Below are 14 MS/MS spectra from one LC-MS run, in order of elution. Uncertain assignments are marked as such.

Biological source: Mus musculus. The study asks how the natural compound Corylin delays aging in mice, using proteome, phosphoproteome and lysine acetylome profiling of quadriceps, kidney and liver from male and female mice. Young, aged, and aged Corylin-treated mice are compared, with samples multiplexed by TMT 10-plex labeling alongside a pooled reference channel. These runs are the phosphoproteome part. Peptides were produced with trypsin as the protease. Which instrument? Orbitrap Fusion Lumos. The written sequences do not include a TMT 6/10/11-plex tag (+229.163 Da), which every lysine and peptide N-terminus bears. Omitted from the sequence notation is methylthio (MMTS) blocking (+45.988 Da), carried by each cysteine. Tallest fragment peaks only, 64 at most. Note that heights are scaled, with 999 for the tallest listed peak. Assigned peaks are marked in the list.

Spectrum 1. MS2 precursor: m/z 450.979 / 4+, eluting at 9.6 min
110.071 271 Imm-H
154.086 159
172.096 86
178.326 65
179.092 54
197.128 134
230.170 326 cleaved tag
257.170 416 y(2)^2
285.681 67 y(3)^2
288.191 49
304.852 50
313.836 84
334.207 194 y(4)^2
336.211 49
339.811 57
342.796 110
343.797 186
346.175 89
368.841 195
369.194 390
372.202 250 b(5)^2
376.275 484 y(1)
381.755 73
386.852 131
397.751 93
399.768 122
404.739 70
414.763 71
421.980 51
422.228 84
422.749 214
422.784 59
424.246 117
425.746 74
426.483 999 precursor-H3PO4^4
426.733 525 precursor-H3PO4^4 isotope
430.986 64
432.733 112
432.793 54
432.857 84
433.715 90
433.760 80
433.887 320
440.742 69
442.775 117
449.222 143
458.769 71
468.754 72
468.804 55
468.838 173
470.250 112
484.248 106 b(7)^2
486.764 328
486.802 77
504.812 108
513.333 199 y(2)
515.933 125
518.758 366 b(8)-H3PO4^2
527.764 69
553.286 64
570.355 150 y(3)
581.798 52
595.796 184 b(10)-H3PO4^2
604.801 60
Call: GQRGDSHS[Phospho]PGHK
Probability correct: 0.95

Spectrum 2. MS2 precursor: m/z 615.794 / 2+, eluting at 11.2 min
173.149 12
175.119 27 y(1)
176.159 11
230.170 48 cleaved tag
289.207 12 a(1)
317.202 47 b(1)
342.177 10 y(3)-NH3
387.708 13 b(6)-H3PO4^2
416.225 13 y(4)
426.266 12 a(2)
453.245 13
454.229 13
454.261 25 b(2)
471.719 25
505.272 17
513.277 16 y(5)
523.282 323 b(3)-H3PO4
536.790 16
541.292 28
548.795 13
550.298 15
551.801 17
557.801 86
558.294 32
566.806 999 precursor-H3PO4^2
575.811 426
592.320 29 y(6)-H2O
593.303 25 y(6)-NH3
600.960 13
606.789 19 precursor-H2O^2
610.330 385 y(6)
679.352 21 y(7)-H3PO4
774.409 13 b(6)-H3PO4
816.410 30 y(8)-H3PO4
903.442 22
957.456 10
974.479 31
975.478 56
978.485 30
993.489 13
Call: SHS[Phospho]PPGPSR
Probability correct: 0.99

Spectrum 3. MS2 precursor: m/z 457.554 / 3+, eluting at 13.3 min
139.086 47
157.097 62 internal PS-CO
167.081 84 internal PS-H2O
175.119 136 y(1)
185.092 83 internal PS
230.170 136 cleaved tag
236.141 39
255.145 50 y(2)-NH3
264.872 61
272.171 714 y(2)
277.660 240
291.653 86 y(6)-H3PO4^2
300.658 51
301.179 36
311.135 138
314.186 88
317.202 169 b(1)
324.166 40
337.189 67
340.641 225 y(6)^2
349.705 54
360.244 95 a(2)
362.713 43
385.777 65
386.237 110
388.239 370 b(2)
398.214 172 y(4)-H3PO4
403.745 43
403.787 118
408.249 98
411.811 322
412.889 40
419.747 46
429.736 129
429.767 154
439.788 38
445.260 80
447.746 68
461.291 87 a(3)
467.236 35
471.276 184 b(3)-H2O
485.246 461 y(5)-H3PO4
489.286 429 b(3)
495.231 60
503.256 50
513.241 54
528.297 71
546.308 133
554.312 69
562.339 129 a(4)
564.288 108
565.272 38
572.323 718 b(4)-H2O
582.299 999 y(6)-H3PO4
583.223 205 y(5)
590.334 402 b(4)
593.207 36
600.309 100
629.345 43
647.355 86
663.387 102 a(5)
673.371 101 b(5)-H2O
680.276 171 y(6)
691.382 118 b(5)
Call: SATTTPSGS[Phospho]PR
Probability correct: 0.98

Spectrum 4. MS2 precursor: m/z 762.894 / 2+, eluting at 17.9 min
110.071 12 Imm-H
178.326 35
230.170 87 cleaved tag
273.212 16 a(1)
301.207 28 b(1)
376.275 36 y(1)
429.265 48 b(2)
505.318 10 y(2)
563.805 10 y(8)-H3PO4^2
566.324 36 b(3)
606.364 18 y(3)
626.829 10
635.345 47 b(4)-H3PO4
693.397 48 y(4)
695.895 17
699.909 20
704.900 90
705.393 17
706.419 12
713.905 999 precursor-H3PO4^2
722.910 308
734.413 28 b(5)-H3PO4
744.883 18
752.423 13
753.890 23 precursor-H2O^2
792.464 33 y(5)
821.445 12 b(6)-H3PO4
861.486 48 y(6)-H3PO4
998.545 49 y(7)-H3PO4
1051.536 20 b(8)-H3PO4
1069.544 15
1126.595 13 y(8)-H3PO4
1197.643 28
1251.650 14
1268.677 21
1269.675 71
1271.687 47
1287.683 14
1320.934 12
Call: AQHS[Phospho]VSTEK
Probability correct: 0.99

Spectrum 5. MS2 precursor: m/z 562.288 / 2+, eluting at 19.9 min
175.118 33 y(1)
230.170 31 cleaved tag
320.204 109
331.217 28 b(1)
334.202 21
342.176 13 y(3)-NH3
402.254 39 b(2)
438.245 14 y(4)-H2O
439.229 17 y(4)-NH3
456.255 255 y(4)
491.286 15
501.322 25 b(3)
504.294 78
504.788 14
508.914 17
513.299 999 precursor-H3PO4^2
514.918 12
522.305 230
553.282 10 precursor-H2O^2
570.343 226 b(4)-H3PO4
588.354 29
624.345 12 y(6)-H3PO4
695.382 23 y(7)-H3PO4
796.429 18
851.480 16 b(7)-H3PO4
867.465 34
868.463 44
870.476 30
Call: TAVS[Phospho]PPSR
Probability correct: 0.99

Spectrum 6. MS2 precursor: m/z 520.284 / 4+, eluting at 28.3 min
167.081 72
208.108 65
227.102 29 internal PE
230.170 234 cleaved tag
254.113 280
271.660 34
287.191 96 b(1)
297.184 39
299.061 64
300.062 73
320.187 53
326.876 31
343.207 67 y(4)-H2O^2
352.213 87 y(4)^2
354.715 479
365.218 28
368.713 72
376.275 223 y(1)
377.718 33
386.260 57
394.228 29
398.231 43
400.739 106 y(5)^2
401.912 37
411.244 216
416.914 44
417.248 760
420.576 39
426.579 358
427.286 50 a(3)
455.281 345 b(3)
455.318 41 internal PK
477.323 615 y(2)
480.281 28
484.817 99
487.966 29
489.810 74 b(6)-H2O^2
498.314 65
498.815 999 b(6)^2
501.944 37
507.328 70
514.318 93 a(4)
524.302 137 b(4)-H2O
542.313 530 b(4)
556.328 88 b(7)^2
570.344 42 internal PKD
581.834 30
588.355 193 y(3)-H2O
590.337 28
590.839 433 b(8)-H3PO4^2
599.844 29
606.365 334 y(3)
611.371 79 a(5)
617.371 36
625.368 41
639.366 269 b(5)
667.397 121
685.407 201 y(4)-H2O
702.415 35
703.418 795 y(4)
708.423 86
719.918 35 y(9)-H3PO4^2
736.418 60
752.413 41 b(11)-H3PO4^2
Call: GPASPKDS[Phospho]PPETK
Probability correct: 0.99

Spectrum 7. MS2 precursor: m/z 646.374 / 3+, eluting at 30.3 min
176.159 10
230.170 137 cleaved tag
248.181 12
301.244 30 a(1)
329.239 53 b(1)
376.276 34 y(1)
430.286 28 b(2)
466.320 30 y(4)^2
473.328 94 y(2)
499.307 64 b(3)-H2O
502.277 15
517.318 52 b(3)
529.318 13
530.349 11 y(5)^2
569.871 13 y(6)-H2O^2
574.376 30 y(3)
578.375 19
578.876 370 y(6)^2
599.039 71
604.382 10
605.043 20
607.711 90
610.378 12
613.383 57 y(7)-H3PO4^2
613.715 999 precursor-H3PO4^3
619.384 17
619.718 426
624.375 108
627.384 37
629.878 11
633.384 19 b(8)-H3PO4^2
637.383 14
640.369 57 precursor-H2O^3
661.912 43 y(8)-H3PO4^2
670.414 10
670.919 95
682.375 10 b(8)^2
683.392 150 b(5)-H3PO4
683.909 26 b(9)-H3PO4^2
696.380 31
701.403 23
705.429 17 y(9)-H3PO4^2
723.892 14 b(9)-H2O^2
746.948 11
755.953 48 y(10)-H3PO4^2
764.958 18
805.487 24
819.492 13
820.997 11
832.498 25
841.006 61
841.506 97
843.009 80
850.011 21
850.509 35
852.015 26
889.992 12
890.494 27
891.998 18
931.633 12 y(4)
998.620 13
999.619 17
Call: VTSPS[Phospho]PQKTPK
Probability correct: 0.98

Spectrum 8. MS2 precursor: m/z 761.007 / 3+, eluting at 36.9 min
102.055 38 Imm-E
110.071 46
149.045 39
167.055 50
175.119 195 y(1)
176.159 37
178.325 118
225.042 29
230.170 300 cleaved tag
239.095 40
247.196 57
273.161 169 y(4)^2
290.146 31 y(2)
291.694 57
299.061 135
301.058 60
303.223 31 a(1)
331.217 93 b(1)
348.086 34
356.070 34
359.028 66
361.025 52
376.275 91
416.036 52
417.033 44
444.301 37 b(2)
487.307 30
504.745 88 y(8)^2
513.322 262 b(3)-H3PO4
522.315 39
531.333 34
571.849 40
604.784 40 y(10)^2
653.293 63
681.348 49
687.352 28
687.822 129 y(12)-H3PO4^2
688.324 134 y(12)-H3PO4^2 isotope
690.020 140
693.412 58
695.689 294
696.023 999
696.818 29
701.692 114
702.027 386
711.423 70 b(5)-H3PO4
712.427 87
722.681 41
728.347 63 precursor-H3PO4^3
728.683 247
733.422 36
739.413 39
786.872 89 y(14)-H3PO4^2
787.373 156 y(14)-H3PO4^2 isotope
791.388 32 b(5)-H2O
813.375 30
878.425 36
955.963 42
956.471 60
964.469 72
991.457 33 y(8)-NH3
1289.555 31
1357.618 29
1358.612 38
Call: TLS[Phospho]PTPS[Phospho]AEGYQDVRDR
Probability correct: 0.85
Could also be: TLSPT[Phospho]PS[Phospho]AEGYQDVRDR [0.10]
Too few site-determining ions to place the modification firmly.

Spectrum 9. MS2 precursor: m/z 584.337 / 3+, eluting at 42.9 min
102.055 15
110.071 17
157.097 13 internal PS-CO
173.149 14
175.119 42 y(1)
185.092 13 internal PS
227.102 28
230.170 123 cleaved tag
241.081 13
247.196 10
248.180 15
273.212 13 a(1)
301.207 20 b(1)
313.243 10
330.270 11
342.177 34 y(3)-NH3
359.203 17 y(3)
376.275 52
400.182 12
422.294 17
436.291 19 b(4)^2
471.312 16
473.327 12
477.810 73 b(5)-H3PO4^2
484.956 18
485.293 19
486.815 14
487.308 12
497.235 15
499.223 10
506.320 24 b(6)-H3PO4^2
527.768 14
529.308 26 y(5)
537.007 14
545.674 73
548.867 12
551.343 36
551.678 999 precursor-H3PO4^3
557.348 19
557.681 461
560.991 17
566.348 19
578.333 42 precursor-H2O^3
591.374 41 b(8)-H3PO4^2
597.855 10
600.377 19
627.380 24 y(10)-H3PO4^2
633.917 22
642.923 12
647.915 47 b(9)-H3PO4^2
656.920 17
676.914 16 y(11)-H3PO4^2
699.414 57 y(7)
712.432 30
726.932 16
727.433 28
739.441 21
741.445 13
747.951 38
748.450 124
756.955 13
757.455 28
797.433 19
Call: AVNKT[Phospho]GIGLPSR
Probability correct: 0.99

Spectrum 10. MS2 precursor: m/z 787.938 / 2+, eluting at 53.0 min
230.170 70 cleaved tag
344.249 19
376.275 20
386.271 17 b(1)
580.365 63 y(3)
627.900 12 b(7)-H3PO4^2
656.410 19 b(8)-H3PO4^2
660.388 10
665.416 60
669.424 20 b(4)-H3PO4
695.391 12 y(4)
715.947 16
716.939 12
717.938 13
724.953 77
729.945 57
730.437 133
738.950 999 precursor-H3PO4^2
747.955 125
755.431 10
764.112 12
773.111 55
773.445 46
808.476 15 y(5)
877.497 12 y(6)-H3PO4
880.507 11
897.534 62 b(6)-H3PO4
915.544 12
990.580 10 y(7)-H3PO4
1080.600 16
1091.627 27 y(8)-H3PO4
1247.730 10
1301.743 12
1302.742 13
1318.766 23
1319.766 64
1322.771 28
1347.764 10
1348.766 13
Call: RTLS[Phospho]IDKGF
Probability correct: 0.95

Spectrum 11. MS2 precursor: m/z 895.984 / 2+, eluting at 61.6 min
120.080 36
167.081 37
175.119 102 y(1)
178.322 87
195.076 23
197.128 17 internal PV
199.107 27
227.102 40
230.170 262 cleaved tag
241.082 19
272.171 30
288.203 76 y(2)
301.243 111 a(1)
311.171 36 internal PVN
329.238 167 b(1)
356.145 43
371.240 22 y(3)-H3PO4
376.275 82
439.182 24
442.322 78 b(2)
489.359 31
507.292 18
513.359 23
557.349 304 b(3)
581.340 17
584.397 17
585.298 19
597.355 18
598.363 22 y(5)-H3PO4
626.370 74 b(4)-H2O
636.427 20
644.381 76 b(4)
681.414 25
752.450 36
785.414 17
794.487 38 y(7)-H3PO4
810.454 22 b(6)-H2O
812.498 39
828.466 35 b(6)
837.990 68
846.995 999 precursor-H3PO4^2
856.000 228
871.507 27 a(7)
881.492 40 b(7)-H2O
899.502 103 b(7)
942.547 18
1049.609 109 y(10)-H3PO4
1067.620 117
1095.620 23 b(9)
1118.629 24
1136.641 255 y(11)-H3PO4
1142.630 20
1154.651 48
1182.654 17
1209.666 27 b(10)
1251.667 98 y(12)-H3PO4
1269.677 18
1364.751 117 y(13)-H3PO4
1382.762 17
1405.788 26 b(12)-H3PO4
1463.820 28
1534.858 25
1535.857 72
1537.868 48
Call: VLDSPSAPVNLT[Phospho]IR
Probability correct: 0.99

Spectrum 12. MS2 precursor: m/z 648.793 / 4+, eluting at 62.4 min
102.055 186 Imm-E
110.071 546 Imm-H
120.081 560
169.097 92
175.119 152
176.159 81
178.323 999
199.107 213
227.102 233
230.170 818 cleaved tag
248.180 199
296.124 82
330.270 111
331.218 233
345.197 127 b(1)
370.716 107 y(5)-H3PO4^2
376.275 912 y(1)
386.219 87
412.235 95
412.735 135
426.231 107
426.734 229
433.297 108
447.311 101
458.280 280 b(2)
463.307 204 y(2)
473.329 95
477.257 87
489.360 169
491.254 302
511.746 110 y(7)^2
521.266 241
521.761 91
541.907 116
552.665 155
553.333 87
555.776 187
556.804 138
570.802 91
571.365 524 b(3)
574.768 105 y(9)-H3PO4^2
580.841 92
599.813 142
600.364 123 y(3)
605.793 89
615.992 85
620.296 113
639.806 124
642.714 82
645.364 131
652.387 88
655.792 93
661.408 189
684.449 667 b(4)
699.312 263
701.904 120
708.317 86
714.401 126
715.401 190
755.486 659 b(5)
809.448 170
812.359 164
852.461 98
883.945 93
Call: DIILAPESCEGS[Phospho]PSS[Phospho]AHSK
Probability correct: 0.80
Could also be: DIILAPESCEGS[Phospho]PS[Phospho]SAHSK [0.10]; DIILAPESCEGSPS[Phospho]S[Phospho]AHSK [0.05]
Too few site-determining ions to place the modification firmly.

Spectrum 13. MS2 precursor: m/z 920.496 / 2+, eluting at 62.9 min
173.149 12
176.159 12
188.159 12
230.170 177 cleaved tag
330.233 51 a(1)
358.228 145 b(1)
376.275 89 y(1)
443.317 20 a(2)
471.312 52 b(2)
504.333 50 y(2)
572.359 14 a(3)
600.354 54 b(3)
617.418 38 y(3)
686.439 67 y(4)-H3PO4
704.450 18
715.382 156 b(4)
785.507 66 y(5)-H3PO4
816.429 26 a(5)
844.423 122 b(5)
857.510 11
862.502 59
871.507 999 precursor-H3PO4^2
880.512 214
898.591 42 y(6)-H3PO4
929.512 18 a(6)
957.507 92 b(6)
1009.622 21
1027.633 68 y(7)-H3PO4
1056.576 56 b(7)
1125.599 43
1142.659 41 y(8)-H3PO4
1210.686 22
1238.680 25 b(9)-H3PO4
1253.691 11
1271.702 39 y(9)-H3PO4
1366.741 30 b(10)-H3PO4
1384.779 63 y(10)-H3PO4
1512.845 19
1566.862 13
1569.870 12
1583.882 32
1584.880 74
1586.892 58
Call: QLEDELVS[Phospho]LQK
Probability correct: 0.99

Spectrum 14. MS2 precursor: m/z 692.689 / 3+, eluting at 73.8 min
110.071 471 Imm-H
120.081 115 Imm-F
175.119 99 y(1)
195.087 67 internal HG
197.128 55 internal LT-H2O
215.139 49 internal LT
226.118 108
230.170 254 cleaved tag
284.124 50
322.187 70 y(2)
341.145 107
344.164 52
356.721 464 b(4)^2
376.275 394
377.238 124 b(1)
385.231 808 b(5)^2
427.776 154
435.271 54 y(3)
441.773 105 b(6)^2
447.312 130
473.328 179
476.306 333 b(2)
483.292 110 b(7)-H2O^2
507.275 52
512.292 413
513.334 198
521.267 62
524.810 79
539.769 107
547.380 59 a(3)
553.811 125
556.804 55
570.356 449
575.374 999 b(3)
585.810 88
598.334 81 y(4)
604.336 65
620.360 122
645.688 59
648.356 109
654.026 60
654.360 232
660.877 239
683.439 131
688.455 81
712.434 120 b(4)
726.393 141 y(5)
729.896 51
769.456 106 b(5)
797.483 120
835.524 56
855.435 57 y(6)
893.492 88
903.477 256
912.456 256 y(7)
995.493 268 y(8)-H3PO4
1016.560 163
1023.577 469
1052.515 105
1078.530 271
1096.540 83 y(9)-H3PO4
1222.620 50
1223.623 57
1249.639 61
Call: FVVHGLTT[Phospho]GEQYIFR
Probability correct: 0.75
Could also be: FVVHGLT[Phospho]TGEQYIFR [0.25]
Too few site-determining ions to place the modification firmly.